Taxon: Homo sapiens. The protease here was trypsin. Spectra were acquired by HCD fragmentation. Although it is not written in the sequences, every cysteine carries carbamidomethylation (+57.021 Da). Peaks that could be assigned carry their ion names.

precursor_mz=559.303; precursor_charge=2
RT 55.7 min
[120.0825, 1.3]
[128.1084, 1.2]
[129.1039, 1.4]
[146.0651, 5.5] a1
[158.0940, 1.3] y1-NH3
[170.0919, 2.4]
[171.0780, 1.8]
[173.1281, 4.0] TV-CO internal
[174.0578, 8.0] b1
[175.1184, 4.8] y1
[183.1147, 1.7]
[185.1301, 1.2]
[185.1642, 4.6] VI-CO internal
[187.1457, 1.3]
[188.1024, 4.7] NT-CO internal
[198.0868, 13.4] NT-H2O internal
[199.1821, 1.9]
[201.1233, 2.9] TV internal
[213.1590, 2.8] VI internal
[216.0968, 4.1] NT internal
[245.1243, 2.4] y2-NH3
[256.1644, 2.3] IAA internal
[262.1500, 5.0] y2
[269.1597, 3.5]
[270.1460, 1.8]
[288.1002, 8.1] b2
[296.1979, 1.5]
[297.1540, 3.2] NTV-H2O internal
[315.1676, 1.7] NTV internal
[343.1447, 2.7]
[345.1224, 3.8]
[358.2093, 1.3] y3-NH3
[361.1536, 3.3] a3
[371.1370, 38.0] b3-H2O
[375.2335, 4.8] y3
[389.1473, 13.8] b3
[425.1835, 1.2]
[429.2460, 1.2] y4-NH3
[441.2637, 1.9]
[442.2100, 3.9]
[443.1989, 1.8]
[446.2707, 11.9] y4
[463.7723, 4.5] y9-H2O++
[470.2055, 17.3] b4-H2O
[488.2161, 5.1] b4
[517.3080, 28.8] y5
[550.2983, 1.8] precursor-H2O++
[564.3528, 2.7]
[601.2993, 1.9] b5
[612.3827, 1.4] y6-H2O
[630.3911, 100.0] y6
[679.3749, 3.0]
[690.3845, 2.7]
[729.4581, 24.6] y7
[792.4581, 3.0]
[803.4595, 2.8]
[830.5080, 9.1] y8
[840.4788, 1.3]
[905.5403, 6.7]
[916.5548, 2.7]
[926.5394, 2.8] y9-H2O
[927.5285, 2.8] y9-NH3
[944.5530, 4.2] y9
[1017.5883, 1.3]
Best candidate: [Acetyl]-MNTVIAALSR
Match probability: 99%
Alternative assignments: none
Molecular formula: C47H84N14O15S; Matched intensity: 85%; Backbone bonds with an ion: 9 of 9; Source protein: Corticosteroid-binding globulin (SERPINA6, P08185); Organism: Homo sapiens; Precursor neutral mass: 1116.591 Da